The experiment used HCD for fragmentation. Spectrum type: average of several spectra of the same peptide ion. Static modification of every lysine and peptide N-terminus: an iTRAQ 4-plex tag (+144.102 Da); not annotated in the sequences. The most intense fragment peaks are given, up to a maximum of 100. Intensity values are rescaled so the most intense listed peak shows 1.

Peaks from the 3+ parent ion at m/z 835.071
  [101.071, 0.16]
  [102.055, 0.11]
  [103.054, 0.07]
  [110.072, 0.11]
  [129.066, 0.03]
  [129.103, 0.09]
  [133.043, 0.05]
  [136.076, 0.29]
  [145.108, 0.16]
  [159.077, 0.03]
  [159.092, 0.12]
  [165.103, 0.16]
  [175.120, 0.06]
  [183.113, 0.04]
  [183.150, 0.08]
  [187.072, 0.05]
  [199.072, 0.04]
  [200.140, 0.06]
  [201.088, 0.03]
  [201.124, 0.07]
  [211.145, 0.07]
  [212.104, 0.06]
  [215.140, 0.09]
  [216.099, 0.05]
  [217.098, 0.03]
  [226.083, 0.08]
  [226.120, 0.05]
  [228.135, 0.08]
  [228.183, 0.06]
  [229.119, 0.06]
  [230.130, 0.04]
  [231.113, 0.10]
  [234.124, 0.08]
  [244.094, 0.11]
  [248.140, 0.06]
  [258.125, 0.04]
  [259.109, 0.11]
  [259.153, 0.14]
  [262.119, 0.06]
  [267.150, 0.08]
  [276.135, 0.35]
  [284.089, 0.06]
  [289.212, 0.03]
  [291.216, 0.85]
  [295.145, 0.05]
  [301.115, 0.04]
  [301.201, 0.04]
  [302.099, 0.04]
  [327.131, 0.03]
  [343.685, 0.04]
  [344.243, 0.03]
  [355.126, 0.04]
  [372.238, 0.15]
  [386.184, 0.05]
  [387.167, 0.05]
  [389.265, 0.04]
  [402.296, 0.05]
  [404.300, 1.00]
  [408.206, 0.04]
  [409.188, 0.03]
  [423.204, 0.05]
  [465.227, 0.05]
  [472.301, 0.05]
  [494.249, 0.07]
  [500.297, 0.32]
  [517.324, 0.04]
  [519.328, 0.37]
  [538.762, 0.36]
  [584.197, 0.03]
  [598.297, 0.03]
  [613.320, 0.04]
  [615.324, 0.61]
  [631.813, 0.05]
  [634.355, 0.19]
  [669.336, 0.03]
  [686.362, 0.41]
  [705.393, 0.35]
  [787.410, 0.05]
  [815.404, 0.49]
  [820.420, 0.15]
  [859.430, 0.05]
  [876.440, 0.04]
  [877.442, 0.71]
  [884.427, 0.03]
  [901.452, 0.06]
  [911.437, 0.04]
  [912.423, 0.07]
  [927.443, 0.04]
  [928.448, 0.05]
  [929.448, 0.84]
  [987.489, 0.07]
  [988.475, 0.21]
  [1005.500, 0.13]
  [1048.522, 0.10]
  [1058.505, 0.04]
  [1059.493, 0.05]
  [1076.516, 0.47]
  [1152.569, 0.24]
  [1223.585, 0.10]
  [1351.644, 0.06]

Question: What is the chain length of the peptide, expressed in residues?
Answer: A total of 19 residues.

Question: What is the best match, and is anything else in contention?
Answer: NLQDAENFFQFQGDADDLK (high)

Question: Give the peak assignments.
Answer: 101.071 is imm(Q), 102.055 is imm(E), 145.108 is cleaved tag, 159.077 is int DA-CO, 187.072 is int DA, 201.088 is int AE, 201.124 is int DL-CO, 216.099 is int QD-CO, 229.119 is int DL, 234.124 is int NF-CO, 244.094 is int QD, 248.140 is int FQ-CO, 259.153 is b1, 262.119 is int NF, 267.150 is int FF-CO, 276.135 is int FQ, 291.216 is y1, 295.145 is int FF, 301.115 is int QGD, 302.099 is int DAD, 344.243 is a2, 372.238 is b2, 404.300 is y2, 409.188 is int NFF, 423.204 is int FFQ, 472.301 is a3, 494.249 is y8-H2O²⁺, 500.297 is b3, 519.328 is y3, 598.297 is b4-NH3, 615.324 is b4, 631.813 is y10-H2O²⁺, 634.355 is y4, 669.336 is b5-NH3, 686.362 is b5, 705.393 is y5, 787.410 is a6, 815.404 is b6, 820.420 is y6, 859.430 is y7-H2O, 877.442 is y7, 901.452 is a7, 911.437 is b7-H2O, 912.423 is b7-NH3, 929.448 is b7, 987.489 is y8-H2O, 988.475 is y8-NH3, 1005.500 is y8, 1048.522 is a8, 1058.505 is b8-H2O, 1059.493 is b8-NH3, 1076.516 is b8, 1152.569 is y9, 1223.585 is b9, 1351.644 is b10

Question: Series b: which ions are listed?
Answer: b1, b2, b3, b4, b5, b6, b7, b8, b9 and b10.

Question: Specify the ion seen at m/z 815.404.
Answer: mz=815.404; ion=b6; description=the first 6 residues (NLQDAE), charge 1+